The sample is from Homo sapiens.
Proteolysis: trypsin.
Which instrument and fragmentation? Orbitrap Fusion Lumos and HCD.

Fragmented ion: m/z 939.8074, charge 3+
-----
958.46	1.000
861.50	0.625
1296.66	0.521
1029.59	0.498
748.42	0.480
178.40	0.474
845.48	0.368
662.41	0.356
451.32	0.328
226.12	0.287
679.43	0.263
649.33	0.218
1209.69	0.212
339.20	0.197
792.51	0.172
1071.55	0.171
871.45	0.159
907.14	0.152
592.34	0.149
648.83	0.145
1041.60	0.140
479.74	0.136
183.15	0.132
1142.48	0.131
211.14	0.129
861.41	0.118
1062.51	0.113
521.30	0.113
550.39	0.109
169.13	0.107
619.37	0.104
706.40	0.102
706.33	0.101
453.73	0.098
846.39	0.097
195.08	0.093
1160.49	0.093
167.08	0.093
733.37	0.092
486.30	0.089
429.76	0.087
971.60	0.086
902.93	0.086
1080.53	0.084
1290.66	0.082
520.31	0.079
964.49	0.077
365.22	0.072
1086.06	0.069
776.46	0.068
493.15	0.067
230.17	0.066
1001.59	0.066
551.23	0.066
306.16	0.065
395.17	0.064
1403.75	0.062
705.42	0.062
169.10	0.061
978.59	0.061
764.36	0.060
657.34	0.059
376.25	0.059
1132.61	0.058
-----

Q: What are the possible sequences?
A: [TMTpro]-AGSVELPAPS[Phospho]PMPQLPPDTLEMR (probable, 90%)

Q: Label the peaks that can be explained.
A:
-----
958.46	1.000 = y8
861.50	0.625 = b6
1296.66	0.521 = y11
1029.59	0.498 = b8
748.42	0.480 = b5
178.40	0.474 = ?
845.48	0.368 = ?
662.41	0.356 = ?
451.32	0.328 = ?
226.12	0.287 = int. PQ
679.43	0.263 = ?
649.33	0.218 = y5
1209.69	0.212 = ?
339.20	0.197 = int. PQL
792.51	0.172 = ?
1071.55	0.171 = y9
871.45	0.159 = ?
907.14	0.152 = precursor-98(3+)
592.34	0.149 = ?
648.83	0.145 = y11(2+)
1041.60	0.140 = ?
479.74	0.136 = y8(2+)
183.15	0.132 = int. LP-28
1142.48	0.131 = ?
211.14	0.129 = int. LP
861.41	0.118 = y7
1062.51	0.113 = ?
521.30	0.113 = ?
550.39	0.109 = ?
169.13	0.107 = ?
619.37	0.104 = b4
706.40	0.102 = ?
706.33	0.101 = ?
453.73	0.098 = ?
846.39	0.097 = ?
195.08	0.093 = ?
1160.49	0.093 = ?
167.08	0.093 = ?
733.37	0.092 = ?
486.30	0.089 = ?
429.76	0.087 = ?
971.60	0.086 = ?
902.93	0.086 = ?
1080.53	0.084 = ?
1290.66	0.082 = ?
520.31	0.079 = b3
964.49	0.077 = ?
365.22	0.072 = ?
1086.06	0.069 = ?
776.46	0.068 = ?
493.15	0.067 = int. PS[Phospho]PM
230.17	0.066 = ?
1001.59	0.066 = a8
551.23	0.066 = ?
306.16	0.065 = y2
395.17	0.064 = ?
1403.75	0.062 = ?
705.42	0.062 = ?
169.10	0.061 = int. PA
978.59	0.061 = ?
764.36	0.060 = y6
657.34	0.059 = ?
376.25	0.059 = b1
1132.61	0.058 = ?
-----

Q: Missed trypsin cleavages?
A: Count: 0.

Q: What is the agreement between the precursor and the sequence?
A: Using the theoretical m/z of 939.8011, one obtains an error of +6.7 ppm.

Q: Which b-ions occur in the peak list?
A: b1, b3, b4, b5, b6 and b8.

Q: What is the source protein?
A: Ribonuclease P protein subunit p25-like protein (RPP25L, Q8N5L8), residues 7 to 29.